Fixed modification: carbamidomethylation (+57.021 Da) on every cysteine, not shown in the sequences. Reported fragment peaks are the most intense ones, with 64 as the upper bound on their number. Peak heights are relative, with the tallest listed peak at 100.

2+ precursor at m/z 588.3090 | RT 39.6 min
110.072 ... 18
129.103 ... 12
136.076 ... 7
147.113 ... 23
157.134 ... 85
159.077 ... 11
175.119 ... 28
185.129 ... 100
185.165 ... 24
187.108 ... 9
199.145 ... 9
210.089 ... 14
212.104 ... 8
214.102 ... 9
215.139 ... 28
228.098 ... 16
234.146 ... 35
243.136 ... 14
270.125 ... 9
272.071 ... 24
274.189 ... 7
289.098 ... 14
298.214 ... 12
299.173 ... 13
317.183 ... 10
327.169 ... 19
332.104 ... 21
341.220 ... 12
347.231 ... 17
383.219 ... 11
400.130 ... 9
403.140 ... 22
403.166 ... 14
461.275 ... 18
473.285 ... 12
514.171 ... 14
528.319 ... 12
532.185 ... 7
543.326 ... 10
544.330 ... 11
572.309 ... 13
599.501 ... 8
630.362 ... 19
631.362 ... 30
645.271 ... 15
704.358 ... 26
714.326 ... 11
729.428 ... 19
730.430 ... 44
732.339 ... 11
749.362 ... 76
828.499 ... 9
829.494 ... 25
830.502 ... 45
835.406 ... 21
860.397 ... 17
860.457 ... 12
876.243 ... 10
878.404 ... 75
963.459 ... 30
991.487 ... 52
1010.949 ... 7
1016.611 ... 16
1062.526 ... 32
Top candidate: LALECQNISK, probability 0.99
Precursor error: +1.6 ppm | Intensity explained: 49% | Backbone bonds with an ion: 8 of 9 | Protein's organism: Homo sapiens | Precursor neutral mass: 1174.603 Da | Residues whose order the peaks leave open: C5-Q6
Fragment ions: b2 at 185.13 | a2 at 157.13 | y6 at 749.36 | y7 at 878.40 | y8 at 991.49 | y2 at 234.15 | y9 at 1062.53 | int. LE-28 at 215.14 | y1 at 147.11 | int. CQN at 403.14 | y4 at 461.28 | y7-18 at 860.40 | y3 at 347.23 | int. LE at 243.14 | int. CQ at 289.10 | int. LEC at 403.17 | y5-17 at 572.31 | b3 at 298.21 | y1-18 at 129.10 | y6-17 at 732.34 | int. ECQN at 532.19

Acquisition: Sample source (organism): Homo sapiens. Recorded for this sample: clinical group: histologically normal; time: adult; material: frontal cortex; extract: basic reversed-phase peptide fractionation; method: basic reversed-phase fractionation, LTQ Orbitrap Elite; fraction: 03. Protease for the digest: trypsin. Fragmentation mode: HCD.